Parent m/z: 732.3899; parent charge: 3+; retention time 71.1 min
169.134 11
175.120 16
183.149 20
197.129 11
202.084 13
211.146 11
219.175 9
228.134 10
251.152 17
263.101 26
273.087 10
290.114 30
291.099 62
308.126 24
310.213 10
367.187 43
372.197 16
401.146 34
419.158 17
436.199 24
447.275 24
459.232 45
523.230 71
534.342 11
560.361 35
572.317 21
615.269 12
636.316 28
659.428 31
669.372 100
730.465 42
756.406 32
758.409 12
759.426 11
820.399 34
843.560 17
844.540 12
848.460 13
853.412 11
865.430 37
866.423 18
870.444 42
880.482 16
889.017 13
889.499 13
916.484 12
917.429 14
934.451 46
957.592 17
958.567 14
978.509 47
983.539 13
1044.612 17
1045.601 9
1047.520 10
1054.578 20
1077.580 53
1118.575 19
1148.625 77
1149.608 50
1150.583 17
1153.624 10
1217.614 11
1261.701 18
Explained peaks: {"y7-CH4SO": 669.372, "b10": 1148.625, "y5": 523.230, "b2": 291.099, "b9": 1077.580, "b8": 978.509, "y9": 934.451, "y5-CH4SO": 459.232, "y7^2": 367.187, "y9-CH4SO": 870.444, "b7": 865.430, "int(PVLHL)": 560.361, "b3-H2O": 401.146, "y8": 820.399, "y8-CH4SO": 756.406, "int(PVLHLV)": 659.428, "y6": 636.316, "a2": 263.101, "y4": 436.199, "int(PVLH)": 447.275, "y6-CH4SO": 572.317, "int(PL-CO)": 183.149, "y11": 1118.575, "b11": 1261.701, "b3": 419.158, "int(LH)": 251.152, "b16^2": 880.482, "y1": 175.120, "y9-NH3": 917.429, "int(NS)": 202.084, "b5": 615.269, "int(PL)": 211.146, "int(PV)": 197.129, "int(PV-CO)": 169.134, "y12": 1217.614, "b2-H2O": 273.087, "int(LN)": 228.134, "y10": 1047.520, "int(PVL)": 310.213}
ID: [Formyl]-DFQPVLHLVALNSPLSGGM[Oxidation]R
Probability: 0.75
Could also be: n/a
Observed mass: 2194.148 Da

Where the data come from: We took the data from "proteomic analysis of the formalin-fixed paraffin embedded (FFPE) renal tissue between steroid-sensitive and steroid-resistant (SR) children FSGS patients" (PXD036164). The sample was obtained from Homo sapiens. The sample: material: kidney biopsy, formalin-fixed paraffin-embedded; clinical group: focal segmental glomerulosclerosis (children). Proteins were subjected to digestion with trypsin. Run on Q Exactive HF, fragmented with HCD.